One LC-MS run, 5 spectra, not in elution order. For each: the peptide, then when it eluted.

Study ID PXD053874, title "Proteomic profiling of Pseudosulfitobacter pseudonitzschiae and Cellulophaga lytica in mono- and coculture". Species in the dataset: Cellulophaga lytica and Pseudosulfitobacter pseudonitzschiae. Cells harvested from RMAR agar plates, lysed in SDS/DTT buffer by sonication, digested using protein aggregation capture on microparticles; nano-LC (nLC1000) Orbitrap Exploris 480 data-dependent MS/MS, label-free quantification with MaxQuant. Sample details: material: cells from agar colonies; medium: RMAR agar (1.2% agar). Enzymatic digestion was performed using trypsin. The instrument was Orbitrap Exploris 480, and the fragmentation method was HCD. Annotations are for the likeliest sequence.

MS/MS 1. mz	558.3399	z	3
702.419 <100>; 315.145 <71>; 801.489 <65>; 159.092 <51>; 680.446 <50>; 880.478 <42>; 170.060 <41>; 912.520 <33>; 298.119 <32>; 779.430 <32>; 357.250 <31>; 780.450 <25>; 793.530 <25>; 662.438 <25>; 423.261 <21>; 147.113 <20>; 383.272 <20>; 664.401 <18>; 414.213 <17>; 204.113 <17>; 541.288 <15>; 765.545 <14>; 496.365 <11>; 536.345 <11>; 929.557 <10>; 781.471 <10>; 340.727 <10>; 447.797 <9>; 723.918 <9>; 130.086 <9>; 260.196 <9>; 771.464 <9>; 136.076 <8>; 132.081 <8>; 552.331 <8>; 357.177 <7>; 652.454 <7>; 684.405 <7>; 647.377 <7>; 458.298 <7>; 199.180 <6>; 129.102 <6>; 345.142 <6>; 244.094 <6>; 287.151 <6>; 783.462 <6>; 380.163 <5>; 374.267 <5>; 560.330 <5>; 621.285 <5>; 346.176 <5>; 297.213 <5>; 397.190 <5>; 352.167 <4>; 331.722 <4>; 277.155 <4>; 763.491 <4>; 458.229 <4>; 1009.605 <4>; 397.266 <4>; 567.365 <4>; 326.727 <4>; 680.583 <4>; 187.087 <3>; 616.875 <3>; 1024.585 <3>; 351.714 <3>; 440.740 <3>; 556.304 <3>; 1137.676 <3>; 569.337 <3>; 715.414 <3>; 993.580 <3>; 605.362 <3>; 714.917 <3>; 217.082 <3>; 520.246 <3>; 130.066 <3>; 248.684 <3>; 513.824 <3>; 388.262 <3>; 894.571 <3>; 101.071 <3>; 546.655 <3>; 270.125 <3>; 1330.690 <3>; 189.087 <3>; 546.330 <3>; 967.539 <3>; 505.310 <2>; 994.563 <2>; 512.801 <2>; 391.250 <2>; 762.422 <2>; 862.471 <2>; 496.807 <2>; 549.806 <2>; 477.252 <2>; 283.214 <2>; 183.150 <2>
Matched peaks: 147.113 -> y1 +K, 260.196 -> y2 +I, 423.261 -> y3 +Y, 536.345 -> y4 +I, 664.401 -> y5 +Q, 779.430 -> y6 +D, 880.478 -> y7 +T, 440.740 -> y7^2, 993.580 -> y8 +L, 723.918 -> y12^2, 780.450 -> y13^2 +L, 383.272 -> b3 +ILR, 496.365 -> b4 +L, 248.684 -> b4^2, 297.213 -> b5^2 +P, 680.446 -> b6 +S, 340.727 -> b6^2, 793.530 -> b7 +L, 397.266 -> b7^2, 894.571 -> b8 +T, 447.797 -> b8^2, 1009.605 -> b9 +D, 505.310 -> b9^2, 1137.676 -> b10 +Q, 569.337 -> b10^2, 129.102 -> y1-H2O, 130.086 -> y1-NH3, 647.377 -> y5-NH3, 862.471 -> y7-H2O, 714.917 -> y12-H2O^2, 715.414 -> y12-NH3^2, 771.464 -> y13-H2O^2, 662.438 -> b6-H2O, 331.722 -> b6-H2O^2, 388.262 -> b7-H2O^2, 560.330 -> b10-H2O^2, 616.875 -> b11-H2O^2, 199.180 -> a2, 652.454 -> a6, 552.331 -> precursor-H2O^3, 345.142 -> int TDQ, 357.177 -> int DQI, 101.071 -> imm Q, 136.076 -> imm Y
Candidate: ILRLPSLTDQIYIK [99%]
RT: 36.6 min

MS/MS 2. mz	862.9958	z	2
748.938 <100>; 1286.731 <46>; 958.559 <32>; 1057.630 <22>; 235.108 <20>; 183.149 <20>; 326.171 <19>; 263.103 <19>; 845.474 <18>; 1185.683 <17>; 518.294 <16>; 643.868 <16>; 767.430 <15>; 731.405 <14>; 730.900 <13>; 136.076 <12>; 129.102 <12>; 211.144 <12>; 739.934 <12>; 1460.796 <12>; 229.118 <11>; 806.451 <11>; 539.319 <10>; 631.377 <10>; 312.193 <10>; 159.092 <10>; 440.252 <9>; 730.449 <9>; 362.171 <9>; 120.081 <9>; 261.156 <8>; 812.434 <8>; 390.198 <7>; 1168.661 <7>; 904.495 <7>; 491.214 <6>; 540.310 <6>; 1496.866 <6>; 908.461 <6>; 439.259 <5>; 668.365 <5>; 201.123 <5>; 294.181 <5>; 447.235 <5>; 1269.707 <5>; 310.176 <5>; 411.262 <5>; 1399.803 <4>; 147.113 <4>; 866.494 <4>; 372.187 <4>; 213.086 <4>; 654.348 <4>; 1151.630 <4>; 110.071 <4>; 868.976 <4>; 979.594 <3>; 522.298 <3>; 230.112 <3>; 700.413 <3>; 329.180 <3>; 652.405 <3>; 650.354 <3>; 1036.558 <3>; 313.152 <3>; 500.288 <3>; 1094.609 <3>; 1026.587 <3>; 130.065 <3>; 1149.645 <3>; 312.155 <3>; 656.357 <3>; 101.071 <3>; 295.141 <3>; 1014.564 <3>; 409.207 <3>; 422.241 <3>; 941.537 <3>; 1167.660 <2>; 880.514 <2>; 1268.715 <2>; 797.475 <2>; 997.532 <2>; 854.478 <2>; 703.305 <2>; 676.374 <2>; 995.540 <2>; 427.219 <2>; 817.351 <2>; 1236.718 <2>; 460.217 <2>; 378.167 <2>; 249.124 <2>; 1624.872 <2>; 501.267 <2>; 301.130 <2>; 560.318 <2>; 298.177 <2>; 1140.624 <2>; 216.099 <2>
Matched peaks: 147.113 -> y1 +K, 261.156 -> y2 +N, 390.198 -> y3 +E, 518.294 -> y4 +K, 631.377 -> y5 +I, 730.449 -> y6 +V, 845.474 -> y7 +D, 958.559 -> y8 +L, 1057.630 -> y9 +V, 1185.683 -> y10 +Q, 1286.731 -> y11 +T, 643.868 -> y11^2, 700.413 -> y12^2 +I, 1496.866 -> y13 +P, 748.938 -> y13^2, 806.451 -> y14^2 +D, 229.118 -> b2 +ID, 326.171 -> b3 +P, 439.259 -> b4 +I, 668.365 -> b6 +TQ, 767.430 -> b7 +V, 880.514 -> b8 +L, 995.540 -> b9 +D, 1094.609 -> b10 +V, 129.102 -> y1-H2O, 372.187 -> y3-H2O, 500.288 -> y4-H2O, 501.267 -> y4-NH3, 941.537 -> y8-NH3, 1168.661 -> y10-NH3, 1268.715 -> y11-H2O, 1269.707 -> y11-NH3, 739.934 -> y13-H2O^2, 650.354 -> b6-H2O, 201.123 -> a2, 298.177 -> a3, 411.262 -> a4, 854.478 -> precursor-NH3^2, 183.149 -> int PI-CO, 211.144 -> int PI, 213.086 -> int DP, 230.112 -> int TQ, 294.181 -> int PIT-H2O, 312.193 -> int PIT, 329.180 -> int TQV, 427.219 -> int DPIT, 440.252 -> int PITQ, 539.319 -> int PITQV, 652.405 -> int PITQVL, 101.071 -> imm Q
Candidate: IDPITQVLDVIKENK [99%]
RT: 48.9 min

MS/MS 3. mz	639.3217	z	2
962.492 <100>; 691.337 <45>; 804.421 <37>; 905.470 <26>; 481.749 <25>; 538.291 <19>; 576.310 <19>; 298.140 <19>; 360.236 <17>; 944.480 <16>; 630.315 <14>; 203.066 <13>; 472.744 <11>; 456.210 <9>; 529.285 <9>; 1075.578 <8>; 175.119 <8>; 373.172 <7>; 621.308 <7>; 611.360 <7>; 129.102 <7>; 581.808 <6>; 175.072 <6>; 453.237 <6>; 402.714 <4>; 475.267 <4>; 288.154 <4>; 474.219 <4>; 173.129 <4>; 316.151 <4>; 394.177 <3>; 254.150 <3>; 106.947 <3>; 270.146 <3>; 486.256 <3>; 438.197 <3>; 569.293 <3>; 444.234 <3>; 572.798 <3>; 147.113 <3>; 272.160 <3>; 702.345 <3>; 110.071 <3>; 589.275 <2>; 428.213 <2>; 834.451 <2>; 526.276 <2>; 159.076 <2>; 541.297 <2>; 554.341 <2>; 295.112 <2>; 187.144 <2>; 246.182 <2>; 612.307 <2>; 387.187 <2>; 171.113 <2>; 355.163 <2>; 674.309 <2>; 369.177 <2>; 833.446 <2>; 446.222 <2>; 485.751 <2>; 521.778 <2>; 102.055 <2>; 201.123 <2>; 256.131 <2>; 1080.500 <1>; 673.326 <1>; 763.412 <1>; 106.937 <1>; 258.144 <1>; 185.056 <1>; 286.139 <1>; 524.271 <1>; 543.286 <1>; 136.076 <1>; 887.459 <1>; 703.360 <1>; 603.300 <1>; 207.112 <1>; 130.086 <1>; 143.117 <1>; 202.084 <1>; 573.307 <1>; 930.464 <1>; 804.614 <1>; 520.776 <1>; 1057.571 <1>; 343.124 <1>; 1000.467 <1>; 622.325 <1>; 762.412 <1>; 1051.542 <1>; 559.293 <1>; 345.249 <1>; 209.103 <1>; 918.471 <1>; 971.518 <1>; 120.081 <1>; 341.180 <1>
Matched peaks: 175.119 -> y1 +R, 360.236 -> y3 +GK, 475.267 -> y4 +D, 576.310 -> y5 +T, 691.337 -> y6 +D, 804.421 -> y7 +I, 402.714 -> y7^2, 905.470 -> y8 +T, 453.237 -> y8^2, 962.492 -> y9 +G, 481.749 -> y9^2, 1075.578 -> y10 +I, 538.291 -> y10^2, 581.808 -> y11^2 +S, 203.066 -> b2 +DS, 316.151 -> b3 +I, 373.172 -> b4 +G, 474.219 -> b5 +T, 673.326 -> y6-H2O, 674.309 -> y6-NH3, 887.459 -> y8-H2O, 444.234 -> y8-H2O^2, 944.480 -> y9-H2O, 472.744 -> y9-H2O^2, 1057.571 -> y10-H2O, 529.285 -> y10-H2O^2, 572.798 -> y11-H2O^2, 185.056 -> b2-H2O, 298.140 -> b3-H2O, 355.163 -> b4-H2O, 456.210 -> b5-H2O, 569.293 -> b6-H2O, 175.072 -> a2, 288.154 -> a3, 446.222 -> a5, 630.315 -> precursor-H2O^2, 143.117 -> int IG-CO, 159.076 -> int GT, 171.113 -> int IG, 173.129 -> int SI-CO, 201.123 -> int SI, 254.150 -> int IGT-H2O, 258.144 -> int SIG, 272.160 -> int IGT, 387.187 -> int GTID
Candidate: DSIGTIDTDGKR [99%]
RT: 14.1 min

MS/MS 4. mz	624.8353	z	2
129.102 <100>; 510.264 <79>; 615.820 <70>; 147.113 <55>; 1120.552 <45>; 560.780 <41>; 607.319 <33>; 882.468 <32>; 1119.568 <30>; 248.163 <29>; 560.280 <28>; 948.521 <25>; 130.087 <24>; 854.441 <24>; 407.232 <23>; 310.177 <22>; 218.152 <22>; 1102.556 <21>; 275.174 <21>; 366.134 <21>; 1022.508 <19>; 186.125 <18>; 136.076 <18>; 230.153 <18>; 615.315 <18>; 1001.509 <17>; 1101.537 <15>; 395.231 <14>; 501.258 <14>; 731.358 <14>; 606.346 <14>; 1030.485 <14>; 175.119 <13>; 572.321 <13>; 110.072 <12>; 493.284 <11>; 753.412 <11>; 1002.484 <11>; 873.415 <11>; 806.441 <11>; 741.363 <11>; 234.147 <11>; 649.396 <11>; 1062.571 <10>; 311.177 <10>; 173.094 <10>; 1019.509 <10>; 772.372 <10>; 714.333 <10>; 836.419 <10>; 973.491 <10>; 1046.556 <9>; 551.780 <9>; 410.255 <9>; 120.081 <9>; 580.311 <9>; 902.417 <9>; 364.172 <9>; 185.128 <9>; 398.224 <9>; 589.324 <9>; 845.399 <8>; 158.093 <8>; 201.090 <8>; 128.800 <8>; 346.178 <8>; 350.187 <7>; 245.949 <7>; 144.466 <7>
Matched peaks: 147.113 -> y1 +K, 248.163 -> y2 +T, 395.231 -> y3 +F, 753.412 -> y7, 882.468 -> y8 +E, 1019.509 -> y9 +H, 510.264 -> y9^2, 1120.552 -> y10 +T, 560.780 -> y10^2, 230.153 -> b2 +KT, 741.363 -> b7, 854.441 -> b8 +I, 1001.509 -> b9 +F, 501.258 -> b9^2, 1102.556 -> b10 +T, 551.780 -> b10^2, 129.102 -> y1-H2O, 130.087 -> y1-NH3, 1002.484 -> y9-NH3, 350.187 -> b3-NH3, 836.419 -> b8-H2O, 615.820 -> precursor-H2O^2, 185.128 -> int AI, 110.072 -> imm H, 120.081 -> imm F
Candidate: KTHESSAIFTK [99%]
RT: 10.2 min

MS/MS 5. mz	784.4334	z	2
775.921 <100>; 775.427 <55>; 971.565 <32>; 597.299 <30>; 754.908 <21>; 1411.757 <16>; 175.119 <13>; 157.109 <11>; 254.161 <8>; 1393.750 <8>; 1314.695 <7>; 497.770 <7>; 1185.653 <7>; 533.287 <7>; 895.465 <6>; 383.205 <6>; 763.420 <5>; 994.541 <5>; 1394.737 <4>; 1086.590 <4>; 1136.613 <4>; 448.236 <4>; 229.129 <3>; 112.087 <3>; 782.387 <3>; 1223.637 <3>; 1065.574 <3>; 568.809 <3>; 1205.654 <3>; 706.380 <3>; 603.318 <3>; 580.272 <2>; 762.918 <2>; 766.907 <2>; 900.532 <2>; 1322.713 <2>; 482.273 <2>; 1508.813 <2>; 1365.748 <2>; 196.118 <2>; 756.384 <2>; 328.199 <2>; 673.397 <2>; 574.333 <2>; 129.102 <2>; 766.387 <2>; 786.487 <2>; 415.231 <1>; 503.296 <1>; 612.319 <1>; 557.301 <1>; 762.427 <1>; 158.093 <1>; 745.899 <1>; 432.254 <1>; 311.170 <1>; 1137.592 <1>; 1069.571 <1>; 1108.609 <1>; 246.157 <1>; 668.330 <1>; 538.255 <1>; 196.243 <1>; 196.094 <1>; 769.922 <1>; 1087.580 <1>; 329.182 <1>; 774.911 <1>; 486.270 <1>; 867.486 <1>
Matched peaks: 175.119 -> y1 +R, 246.157 -> y2 +A, 432.254 -> y4 +SV, 503.296 -> y5 +A, 574.333 -> y6 +A, 673.397 -> y7 +V, 786.487 -> y8 +L, 900.532 -> y9 +N, 971.565 -> y10 +A, 1086.590 -> y11 +D, 1185.653 -> y12 +V, 1314.695 -> y13 +E, 1411.757 -> y14 +P, 706.380 -> y14^2, 254.161 -> b2 +RP, 383.205 -> b3 +E, 482.273 -> b4 +V, 597.299 -> b5 +D, 668.330 -> b6 +A, 782.387 -> b7 +N, 895.465 -> b8 +L, 448.236 -> b8^2, 994.541 -> b9 +V, 497.770 -> b9^2, 1065.574 -> b10 +A, 533.287 -> b10^2, 1136.613 -> b11 +A, 568.809 -> b11^2, 1223.637 -> b12 +S, 612.319 -> b12^2, 1322.713 -> b13 +V, 1393.750 -> b14 +A, 157.109 -> y1-H2O, 158.093 -> y1-NH3, 229.129 -> y2-NH3, 328.199 -> y3-NH3, 415.231 -> y4-NH3, 486.270 -> y5-NH3, 557.301 -> y6-NH3, 1069.571 -> y11-NH3, 1394.737 -> y14-NH3, 580.272 -> b5-NH3, 603.318 -> b12-H2O^2, 1108.609 -> a11, 1365.748 -> a14, 775.427 -> precursor-H2O^2, 775.921 -> precursor-NH3^2, 329.182 -> int VAAS, 112.087 -> imm R-NH3
Candidate: RPEVDANLVAASVAR [99%]
RT: 24.4 min